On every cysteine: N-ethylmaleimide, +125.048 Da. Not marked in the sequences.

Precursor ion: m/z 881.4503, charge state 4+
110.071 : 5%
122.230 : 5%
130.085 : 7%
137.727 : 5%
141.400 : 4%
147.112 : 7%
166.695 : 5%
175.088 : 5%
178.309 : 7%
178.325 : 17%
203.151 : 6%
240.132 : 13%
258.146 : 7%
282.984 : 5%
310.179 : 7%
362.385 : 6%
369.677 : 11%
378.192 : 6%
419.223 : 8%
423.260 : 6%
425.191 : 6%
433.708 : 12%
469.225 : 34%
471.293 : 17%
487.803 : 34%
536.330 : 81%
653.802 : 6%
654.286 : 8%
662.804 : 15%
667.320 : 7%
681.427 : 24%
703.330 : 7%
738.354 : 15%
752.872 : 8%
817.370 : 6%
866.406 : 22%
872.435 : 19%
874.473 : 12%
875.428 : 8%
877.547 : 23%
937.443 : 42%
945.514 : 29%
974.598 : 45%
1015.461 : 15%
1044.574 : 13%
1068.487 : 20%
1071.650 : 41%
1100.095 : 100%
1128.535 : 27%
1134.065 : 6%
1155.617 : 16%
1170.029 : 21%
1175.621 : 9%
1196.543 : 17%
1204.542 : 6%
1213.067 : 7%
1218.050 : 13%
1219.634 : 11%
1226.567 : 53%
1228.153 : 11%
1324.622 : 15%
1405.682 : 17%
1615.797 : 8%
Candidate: HSLTNNAQAMQQPSQPHPGAQDLPPPVPLPNLK
Probability: 90%
Other contenders: none
Modified residues: none; Molecular formula: C154H244N46O47S; Theoretical neutral mass: 3521.7838 Da; Explained intensity: 69%; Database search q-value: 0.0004; From protein: BHLH domain-containing protein (FGENESH: predicted gene_5.282, A0A0K3CI37); Protein positions: 190-222; Stretches of unproven order: H1-N6, P13-D22, P26-V27, P28-L29, P30-L32
Interpreted peaks: 1100.095: y21++ | 536.330: y10++ | 1226.567: b23++ | 974.598: y9 | 937.443: b9 | 1071.650: y10 | 469.225: b9++ | 487.803: y9++ | 681.427: y6 | 877.547: y8 | 866.406: b8 | 1170.029: b22++ | 1068.487: b10 | 1196.543: b11 | 471.293: y4 | 1155.617: y22-NH3++ | 738.354: b7 | 662.804: b12++ | 1218.050: b23-NH3++ | 433.708: b8++ | 1219.634: y23-NH3++ | 1228.153: y23++ | 369.677: b7++ | 654.286: b12-NH3++ | 667.320: b6 | 130.085: y1-NH3 | 147.112: y1 | 425.191: b8-NH3++ | 653.802: b12-H2O++ | 110.071: immonium H

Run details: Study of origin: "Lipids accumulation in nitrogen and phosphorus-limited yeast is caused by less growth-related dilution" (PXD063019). Organisms in this study: Yarrowia lipolytica and Rhodotorula toruloides. Sample details: strain: IFO0880; material: cells; method: label-free data-dependent acquisition, Orbitrap Fusion Lumos. Proteins were proteolysed with trypsin. Fragmentation was done with HCD.